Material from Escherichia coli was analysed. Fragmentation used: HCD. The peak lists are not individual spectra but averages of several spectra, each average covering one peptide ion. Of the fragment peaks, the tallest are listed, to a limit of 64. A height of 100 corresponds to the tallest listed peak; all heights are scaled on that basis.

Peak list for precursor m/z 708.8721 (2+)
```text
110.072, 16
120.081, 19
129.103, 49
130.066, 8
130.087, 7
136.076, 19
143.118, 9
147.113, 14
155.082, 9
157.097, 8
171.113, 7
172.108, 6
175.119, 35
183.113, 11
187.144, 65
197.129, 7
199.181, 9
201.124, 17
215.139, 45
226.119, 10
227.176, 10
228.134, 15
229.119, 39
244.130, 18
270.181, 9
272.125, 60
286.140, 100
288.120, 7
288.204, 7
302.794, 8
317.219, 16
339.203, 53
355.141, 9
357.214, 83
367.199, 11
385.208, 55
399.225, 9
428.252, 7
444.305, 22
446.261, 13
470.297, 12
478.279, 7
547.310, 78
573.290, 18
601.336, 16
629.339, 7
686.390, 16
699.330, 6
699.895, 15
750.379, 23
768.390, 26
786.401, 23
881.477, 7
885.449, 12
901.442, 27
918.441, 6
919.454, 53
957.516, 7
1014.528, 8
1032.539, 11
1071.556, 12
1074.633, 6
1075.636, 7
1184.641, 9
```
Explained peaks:
286.140  b3
357.214  a4
547.310  y5
272.125  int DGV
385.208  b4
919.454  y8
129.103  y1-H2O
229.119  b2
901.442  y8-H2O
201.124  a2
317.219  y3
147.113  y1
446.261  y4
367.199  b4-H2O
1032.539  y9
270.181  int GVI
1014.528  y9-H2O
428.252  y4-H2O
130.087  y1-NH3
288.120  int TEG
Possible identities:
* LDGVIPGW(+31.99)TEGLK	very strong, 99%
Formula: C64H101N15O21
Monoisotopic mass: 1415.7296 Da
Taxon: Escherichia coli
Order not shown by the fragments: L1-D2, P6-W8, G11-L12